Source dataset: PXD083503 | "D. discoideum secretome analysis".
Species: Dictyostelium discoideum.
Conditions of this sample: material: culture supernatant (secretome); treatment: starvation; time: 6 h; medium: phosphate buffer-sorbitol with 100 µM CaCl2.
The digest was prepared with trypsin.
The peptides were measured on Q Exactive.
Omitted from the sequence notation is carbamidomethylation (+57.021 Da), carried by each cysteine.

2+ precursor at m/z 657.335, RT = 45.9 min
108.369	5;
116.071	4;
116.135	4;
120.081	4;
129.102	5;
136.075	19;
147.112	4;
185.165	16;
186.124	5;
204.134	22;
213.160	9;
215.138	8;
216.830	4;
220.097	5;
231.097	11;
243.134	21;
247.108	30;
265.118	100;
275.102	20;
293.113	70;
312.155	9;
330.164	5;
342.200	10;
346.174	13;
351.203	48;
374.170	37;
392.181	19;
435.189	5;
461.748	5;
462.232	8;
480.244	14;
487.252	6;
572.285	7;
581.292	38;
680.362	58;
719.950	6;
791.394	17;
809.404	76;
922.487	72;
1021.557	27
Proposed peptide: EYVLEVTEFGK
Posterior probability: 99%
Not ruled out: -
Mods: none; Share of listed intensity explained: 91%; Observed mass: 1312.655 Da; Residues whose order the peaks leave open: E1-Y2
Peak annotations: 147.112: y1 | 204.134: y2 | 351.203: y3 | 480.244: y4 | 581.292: y5 | 680.362: y6 | 809.404: y7 | 922.487: y8 | 461.748: y8++ | 1021.557: y9 | 293.113: b2 | 392.181: b3 | 129.102: y1-H2O | 186.124: y2-H2O | 462.232: y4-H2O | 791.394: y7-H2O | 275.102: b2-H2O | 374.170: b3-H2O | 487.252: b4-H2O | 265.118: a2 | 185.165: int(VL-CO) | 213.160: int(VL) | 215.138: int(LE-CO) | 231.097: int(TE) | 243.134: int(LE) | 312.155: int(EVT-H2O) | 330.164: int(EVT) | 342.200: int(VLE) | 435.189: int(TEFG) | 120.081: F immonium | 136.075: Y immonium